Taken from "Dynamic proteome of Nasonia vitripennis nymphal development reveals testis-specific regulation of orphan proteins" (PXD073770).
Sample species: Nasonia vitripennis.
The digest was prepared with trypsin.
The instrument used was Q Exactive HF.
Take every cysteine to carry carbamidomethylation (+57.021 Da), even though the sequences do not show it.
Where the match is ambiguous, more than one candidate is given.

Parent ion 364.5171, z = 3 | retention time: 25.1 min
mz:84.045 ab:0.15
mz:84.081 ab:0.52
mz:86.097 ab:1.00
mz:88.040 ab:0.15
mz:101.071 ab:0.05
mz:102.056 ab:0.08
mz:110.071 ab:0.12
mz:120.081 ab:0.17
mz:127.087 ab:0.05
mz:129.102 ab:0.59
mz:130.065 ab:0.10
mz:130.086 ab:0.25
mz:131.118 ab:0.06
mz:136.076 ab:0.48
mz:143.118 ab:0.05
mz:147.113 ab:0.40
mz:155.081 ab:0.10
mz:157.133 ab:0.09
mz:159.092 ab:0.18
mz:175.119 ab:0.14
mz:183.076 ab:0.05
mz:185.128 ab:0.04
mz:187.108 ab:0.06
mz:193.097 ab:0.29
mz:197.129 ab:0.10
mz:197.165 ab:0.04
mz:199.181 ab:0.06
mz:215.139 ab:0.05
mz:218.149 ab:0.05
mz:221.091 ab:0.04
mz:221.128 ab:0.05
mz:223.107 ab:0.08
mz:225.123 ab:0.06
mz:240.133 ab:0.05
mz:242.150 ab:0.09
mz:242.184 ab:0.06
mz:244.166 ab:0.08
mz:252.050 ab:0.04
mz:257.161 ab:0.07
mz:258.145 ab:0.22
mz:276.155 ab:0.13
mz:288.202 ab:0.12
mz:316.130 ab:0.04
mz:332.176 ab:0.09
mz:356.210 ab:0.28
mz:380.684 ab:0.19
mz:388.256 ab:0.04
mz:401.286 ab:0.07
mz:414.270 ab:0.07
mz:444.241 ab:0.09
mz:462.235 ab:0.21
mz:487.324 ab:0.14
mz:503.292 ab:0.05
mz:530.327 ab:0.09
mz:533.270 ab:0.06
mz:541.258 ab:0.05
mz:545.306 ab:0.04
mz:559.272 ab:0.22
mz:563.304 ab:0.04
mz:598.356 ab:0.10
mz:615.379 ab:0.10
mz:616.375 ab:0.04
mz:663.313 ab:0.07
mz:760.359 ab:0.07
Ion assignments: 147.11 [y1], 276.16 [y2], 462.24 [y3], 533.27 [y4], 242.18 [b2], 444.24 [b4], 559.27 [b5], 129.10 [y1-18], 130.09 [y1-17], 258.15 [y2-18], 223.11 [y3-17^2+], 541.26 [b5-18], 84.05 [imm(E-18)], 84.08 [imm(K-17)], 86.10 [imm(L/I)], 88.04 [imm(D)], 102.06 [imm(E)], 159.09 [imm(W)]
ID: KLSDDAWEK
P(correct): 99%
Monoisotopic mass: 1090.5295 Da; Mass error: -0.0 ppm; Bonds covered: 6 of 8; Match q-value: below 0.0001; Taxon: Nasonia vitripennis; Precursor neutral mass: 1090.529 Da